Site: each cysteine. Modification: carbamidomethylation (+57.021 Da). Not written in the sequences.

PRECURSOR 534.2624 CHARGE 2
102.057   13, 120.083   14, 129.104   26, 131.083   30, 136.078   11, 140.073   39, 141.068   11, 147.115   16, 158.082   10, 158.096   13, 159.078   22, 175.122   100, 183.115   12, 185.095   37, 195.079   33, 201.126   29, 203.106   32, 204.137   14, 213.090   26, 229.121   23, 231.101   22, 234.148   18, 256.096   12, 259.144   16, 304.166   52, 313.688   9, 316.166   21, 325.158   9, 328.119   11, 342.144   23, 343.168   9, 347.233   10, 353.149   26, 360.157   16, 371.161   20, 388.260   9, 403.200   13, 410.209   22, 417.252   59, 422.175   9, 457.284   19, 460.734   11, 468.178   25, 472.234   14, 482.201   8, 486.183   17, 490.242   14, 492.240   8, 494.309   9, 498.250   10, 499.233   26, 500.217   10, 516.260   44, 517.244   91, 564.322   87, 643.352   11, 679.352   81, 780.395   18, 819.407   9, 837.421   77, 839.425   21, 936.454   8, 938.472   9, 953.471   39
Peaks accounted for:
y1 +R 175.12
y2 +E 304.17
y3 +I 417.25
y4 +F 564.32
y5 +D 679.35
y6 +T 780.40
y7 +G 837.42
y8 +T 938.47
b2 +ET 231.10
y1-NH3 158.10
y7-H2O 819.41
y7-H2O^2+ 410.21
y8-H2O^2+ 460.73
b2-H2O 213.09
b4-H2O 371.16
a1 102.06
a2 203.11
int. TG-CO 131.08
int. TG-H2O 141.07
int. TG 159.08
imm(F) 120.08
Hits:
* ETGTDFIER [99%]
Mods: none
Calculated monoisotopic mass: 1066.4931 Da
Mass error: +16.0 ppm
Bonds covered: 8 of 8
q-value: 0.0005
Order not fixed by the main ion series: none

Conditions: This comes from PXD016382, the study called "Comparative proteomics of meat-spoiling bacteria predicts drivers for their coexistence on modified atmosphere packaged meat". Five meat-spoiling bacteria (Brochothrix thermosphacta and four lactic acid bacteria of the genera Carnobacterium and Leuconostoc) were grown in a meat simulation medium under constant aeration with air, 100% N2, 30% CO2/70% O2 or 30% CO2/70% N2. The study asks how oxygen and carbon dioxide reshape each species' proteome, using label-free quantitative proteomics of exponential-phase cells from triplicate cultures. Sample details: material: bacterial cells; medium: meat simulation medium; time: exponential growth phase. Proteolytic enzyme: trypsin. Spectra from Q Exactive HF-X, fragmentation method HCD.